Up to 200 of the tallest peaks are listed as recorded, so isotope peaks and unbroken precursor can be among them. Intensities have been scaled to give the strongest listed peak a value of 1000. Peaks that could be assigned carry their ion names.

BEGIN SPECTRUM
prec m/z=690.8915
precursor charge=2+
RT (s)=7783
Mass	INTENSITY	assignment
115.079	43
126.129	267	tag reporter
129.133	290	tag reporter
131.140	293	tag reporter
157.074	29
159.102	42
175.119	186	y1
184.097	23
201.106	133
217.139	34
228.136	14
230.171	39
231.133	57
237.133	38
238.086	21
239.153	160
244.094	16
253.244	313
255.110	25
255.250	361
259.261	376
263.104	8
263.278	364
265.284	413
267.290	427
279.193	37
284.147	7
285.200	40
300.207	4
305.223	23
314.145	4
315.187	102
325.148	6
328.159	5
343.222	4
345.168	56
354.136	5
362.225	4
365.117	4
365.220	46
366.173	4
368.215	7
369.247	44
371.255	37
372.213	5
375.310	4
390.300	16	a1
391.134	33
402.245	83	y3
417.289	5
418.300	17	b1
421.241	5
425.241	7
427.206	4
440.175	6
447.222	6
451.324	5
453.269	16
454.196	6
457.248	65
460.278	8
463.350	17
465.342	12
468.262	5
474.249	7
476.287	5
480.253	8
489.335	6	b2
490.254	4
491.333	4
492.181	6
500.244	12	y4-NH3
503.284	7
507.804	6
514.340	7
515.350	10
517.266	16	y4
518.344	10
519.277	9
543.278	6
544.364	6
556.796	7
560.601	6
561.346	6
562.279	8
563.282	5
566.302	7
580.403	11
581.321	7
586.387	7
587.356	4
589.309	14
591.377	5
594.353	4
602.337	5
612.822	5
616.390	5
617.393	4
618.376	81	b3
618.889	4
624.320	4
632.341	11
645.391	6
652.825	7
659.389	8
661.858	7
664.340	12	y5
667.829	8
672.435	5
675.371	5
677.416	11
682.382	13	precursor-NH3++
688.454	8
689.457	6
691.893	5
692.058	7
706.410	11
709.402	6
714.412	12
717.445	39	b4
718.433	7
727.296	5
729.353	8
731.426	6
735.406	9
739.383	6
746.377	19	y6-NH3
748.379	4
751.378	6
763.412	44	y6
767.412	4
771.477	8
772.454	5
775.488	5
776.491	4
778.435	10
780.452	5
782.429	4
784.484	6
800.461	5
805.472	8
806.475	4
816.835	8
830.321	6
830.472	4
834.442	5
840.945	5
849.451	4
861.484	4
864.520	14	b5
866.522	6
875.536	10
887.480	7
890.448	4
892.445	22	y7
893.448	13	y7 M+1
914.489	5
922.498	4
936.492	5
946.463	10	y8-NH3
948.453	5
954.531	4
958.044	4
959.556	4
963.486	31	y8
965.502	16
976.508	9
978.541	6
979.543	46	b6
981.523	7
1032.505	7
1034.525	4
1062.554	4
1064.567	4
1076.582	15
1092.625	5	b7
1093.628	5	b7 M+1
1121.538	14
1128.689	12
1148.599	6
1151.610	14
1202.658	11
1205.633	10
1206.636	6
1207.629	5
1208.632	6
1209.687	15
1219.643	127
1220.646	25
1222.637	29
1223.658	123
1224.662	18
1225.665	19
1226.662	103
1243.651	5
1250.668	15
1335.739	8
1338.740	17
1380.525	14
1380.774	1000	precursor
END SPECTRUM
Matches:
1) [+304.2071]-LAEVFDLNR	high, 90%
Modified residues: a TMTpro tag on the N-terminus | Chemical formula: C56[13C]7H102N14[15N]2O18 | Monoisotopic mass: 1379.7734 Da | Mass error: -3.6 ppm | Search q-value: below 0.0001

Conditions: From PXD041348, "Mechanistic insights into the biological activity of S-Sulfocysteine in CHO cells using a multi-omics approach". Source species: Cricetulus griseus. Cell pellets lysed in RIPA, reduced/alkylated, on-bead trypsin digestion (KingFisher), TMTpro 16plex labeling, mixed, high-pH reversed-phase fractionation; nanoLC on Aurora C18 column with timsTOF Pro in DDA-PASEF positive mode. Enzyme: trypsin. Source instrument: timsTOF Pro.